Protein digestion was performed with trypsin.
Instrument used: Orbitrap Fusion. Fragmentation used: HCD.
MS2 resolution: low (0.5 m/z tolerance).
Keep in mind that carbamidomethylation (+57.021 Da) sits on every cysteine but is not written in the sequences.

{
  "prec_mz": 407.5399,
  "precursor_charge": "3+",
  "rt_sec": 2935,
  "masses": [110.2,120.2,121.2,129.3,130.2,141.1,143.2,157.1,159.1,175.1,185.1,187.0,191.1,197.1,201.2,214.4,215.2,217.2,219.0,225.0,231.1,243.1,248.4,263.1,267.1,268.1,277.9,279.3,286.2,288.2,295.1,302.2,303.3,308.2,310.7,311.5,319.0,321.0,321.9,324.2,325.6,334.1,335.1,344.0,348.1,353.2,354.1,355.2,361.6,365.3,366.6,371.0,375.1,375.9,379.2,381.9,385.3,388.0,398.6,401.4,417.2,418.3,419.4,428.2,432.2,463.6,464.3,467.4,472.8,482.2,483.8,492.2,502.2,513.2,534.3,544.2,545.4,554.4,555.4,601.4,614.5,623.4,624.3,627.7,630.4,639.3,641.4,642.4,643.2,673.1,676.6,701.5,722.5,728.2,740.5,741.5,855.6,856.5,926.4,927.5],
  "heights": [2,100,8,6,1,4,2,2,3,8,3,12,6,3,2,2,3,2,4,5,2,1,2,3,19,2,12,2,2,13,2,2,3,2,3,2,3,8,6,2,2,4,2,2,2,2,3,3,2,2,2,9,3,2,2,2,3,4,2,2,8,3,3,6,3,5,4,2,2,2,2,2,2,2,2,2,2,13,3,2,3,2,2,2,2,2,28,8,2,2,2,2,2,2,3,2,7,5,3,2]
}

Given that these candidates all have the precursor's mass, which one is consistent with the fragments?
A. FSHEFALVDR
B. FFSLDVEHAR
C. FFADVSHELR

Select C (FFADVSHELR).

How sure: 0.99
Fragment matches: immonium H 110.2 | immonium F 120.2 | y1 175.1 | a2 267.1 | y4^2 277.9 | y2 288.2 | y6^2 371.0 | y3 417.2 | y3 M+1 418.3 | b8^2 467.4 | y4 554.4 | y4 M+1 555.4 | y5 641.4 | y5 M+1 642.4 | y6 740.5 | y7 855.6 | y8 926.4 | y8 M+1 927.5